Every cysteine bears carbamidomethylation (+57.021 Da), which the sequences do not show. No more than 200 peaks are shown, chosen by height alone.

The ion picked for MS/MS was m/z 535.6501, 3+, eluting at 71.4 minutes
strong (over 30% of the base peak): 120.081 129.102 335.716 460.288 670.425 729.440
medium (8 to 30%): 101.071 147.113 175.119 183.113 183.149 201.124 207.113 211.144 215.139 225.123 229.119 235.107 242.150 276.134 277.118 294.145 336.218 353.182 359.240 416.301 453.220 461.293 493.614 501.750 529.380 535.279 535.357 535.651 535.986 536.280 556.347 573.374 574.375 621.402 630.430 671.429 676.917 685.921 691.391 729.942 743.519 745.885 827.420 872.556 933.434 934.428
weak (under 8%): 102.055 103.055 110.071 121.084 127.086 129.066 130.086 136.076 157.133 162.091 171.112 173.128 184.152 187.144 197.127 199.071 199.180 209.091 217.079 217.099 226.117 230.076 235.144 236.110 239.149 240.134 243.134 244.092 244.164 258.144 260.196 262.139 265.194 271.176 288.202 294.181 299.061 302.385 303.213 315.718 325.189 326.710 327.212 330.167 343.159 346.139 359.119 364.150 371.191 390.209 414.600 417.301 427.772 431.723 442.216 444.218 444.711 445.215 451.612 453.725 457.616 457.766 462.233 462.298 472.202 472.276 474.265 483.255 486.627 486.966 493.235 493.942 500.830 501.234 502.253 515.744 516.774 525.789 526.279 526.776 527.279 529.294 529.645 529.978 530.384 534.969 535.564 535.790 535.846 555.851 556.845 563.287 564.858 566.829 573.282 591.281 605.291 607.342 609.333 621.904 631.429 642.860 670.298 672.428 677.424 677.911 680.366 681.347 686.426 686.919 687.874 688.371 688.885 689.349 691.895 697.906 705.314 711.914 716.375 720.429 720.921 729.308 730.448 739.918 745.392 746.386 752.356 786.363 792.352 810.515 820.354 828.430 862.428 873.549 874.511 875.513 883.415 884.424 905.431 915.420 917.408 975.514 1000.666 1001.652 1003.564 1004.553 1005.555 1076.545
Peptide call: FSELQKELTIIKR
Confidence: firm
Error: -0.8 ppm
Intensity explained: 37%
Source protein: Tyrosine-protein kinase Fer (FER, P16591)
Location: 807-819
Neutral mass: 1603.928 Da
Peak assignments:
* 175.119 = y1+ +R
* 303.213 = y2+ +K
* 416.301 = y3+ +I
* 529.380 = y4+ +I
* 265.194 = y4++
* 630.430 = y5+ +T
* 315.718 = y5++
* 743.519 = y6+ +L
* 872.556 = y7+ +E
* 500.830 = y8++ +K
* 564.858 = y9++ +Q
* 621.402 = y10++ +L
* 414.600 = y10+++
* 685.921 = y11++ +E
* 457.616 = y11+++
* 729.440 = y12++ +S
* 486.627 = y12+++
* 235.107 = b2+ +FS
* 364.150 = b3+ +E
* 605.291 = b5+ +LQ
* 862.428 = b7+ +KE
* 431.723 = b7++
* 975.514 = b8+ +L
* 427.772 = y7-H2O++
* 555.851 = y9-H2O++
* 556.347 = y9-NH3++
* 676.917 = y11-H2O++
* 720.429 = y12-H2O++
* 720.921 = y12-NH3++
* 217.099 = b2-H2O+
* 346.139 = b3-H2O+
* 642.860 = b11-H2O++
* 207.113 = a2+
* 529.645 = precursor-H2O+++
* 535.651 = precursor+++
* 330.167 = int. SEL
* 353.182 = int. ELQ-H2O
* 371.191 = int. ELQ
* 472.276 = int. KELT
* 101.071 = imm. Q
* 102.055 = imm. E
* 120.081 = imm. F
* 121.084 = imm. F 13C
* 236.110 = b2+ 13C
* 417.301 = y3+ 13C
* 486.966 = y12+++ 13C
* 529.978 = precursor-H2O+++ 13C
* 530.384 = y4+ 13C
* 535.986 = precursor+++ 13C
* 556.845 = y9-NH3++ 13C
* 621.904 = y10++ 13C
* 631.429 = y5+ 13C
* 677.424 = y11-H2O++ 13C
* 686.426 = y11++ 13C
* 729.942 = y12++ 13C
* 730.448 = y12++ 13C2
Looks chimeric with: LDNEKEGFPITAIR/3 at m/z 534.95, with b2+ 229.119, y2+ 288.202, b3+ 343.159, y3+ 359.240, y4+ 460.288, b4+ 472.202, y5+ 573.374, y6+ 670.425, b7+ 786.363, y8+ 874.511, b8+ 933.434

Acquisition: The sample was sourced from Homo sapiens. The sample: material: cultured breast cancer cells. The proteins were cleaved with trypsin. Fragmentation was done with HCD.